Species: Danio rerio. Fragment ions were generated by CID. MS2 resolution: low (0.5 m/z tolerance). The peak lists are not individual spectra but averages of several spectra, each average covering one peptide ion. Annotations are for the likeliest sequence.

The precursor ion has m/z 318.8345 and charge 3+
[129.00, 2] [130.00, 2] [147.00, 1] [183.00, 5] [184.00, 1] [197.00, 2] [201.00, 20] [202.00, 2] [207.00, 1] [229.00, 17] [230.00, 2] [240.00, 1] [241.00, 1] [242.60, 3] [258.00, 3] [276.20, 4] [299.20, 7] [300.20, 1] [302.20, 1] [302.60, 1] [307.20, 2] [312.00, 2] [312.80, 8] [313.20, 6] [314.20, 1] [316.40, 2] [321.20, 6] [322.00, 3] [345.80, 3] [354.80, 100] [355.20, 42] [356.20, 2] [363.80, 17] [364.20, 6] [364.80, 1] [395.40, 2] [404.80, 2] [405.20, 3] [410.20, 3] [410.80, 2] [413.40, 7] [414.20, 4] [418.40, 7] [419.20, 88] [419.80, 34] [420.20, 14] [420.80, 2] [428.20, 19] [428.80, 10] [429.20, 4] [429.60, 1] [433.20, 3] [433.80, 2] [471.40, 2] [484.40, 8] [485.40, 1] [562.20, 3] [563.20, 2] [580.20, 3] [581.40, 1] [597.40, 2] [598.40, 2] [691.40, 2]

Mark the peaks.
276.20  y2 +EK
413.40  y3 +H
484.40  y4 +A
597.40  y5 +L
299.20  y5 2+
363.80  y6 2+ +E
428.20  y7 2+ +E
229.00  b2 +VE
404.80  b7 2+
354.80  y6-H2O 2+
485.40  y4 13C

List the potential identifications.
VEELAHEK - secure, 99%